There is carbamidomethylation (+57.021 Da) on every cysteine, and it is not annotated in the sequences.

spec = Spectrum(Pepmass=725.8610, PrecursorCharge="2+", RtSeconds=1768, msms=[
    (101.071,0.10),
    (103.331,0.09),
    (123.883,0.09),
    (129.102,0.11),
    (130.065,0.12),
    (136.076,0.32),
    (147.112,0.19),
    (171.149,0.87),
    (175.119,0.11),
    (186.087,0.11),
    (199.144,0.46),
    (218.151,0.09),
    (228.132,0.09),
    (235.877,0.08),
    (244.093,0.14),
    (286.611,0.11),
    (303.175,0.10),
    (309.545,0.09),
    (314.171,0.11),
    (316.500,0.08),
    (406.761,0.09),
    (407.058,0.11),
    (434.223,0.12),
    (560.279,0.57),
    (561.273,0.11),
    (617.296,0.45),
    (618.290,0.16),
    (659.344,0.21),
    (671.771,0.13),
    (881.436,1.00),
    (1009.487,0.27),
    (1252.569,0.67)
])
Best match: VVDQQSNFVESAK
Match confidence: 0.99
Mods: none
Chemical formula: C62H99N17O23
Theoretical neutral mass: 1449.7100 Da
Share of listed intensity explained: 66%
Bond coverage: 7 of 12
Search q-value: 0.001
From protein: Uncharacterized protein (GSPATT00029226001, A0BI23)
Measured neutral mass: 1449.707 Da
Residues whose order the peaks leave open: S6-V9, E10-S11
Annotated peaks: 101.07 Q immonium | 129.10 y1-H2O | 147.11 y1 | 171.15 a2 | 199.14 b2 | 218.15 y2 | 244.09 internal DQ | 314.17 b3 | 434.22 y4 | 560.28 y10-H2O++ | 618.29 y11-NH3++ | 881.44 y8 | 1009.49 y9 | 1252.57 y11

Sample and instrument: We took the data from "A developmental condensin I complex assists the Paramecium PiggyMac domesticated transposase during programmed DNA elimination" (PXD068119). Organism: Paramecium tetraurelia. Digested with trypsin. Measurements were performed with timsTOF Pro 2 as the instrument.